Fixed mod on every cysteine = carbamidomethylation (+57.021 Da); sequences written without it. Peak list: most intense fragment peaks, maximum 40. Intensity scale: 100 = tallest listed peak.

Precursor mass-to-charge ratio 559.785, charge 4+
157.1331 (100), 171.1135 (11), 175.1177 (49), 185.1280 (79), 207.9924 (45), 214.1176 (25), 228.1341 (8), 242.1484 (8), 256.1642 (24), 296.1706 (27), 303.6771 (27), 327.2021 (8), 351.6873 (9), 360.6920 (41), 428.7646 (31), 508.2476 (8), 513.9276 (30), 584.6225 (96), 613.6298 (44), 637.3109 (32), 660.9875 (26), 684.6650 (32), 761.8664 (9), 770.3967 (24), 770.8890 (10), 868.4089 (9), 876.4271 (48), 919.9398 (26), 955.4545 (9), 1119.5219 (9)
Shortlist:
#1 ALAAASPDQSPHRVDEPYRR (0.90)
Elemental formula: C95H150N32O31; Calculated mass: 2235.1145 Da; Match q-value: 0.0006; Observed mass: 2235.111 Da; Order not fixed by the main ion series: A1-L2, P7-D8, Q9-D15, P17-R19
Assigned peaks: a(2) (157.1331), y(1) (175.1177), b(2) (185.1280), internal AAA (214.1176), b(3) (256.1642), y(4)^2 (296.1706), b(4) (327.2021), y(5)-H2O^2 (351.6873), y(5)^2 (360.6920), y(12)^3 (513.9276), y(14)^3 (584.6225), y(15)^3 (613.6298), y(16)^3 (637.3109), y(17)^3 (660.9875), y(18)^3 (684.6650), y(12)-NH3^2 (761.8664), y(12)^2 (770.3967), y(14)^2 (876.4271), y(15)^2 (919.9398), y(16)^2 (955.4545)

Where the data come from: Biological source: Burkholderia sp. H5.7(2011). Sample details: strain: SRS-46; genome: SAMN08567954; material: cells; treatment: untreated (no uranium); dose: 0 µM uranium; time: 1 day; medium: 4 M medium with 0.04% yeast extract. Cleaved with trypsin. Note that the instrument was Q Exactive.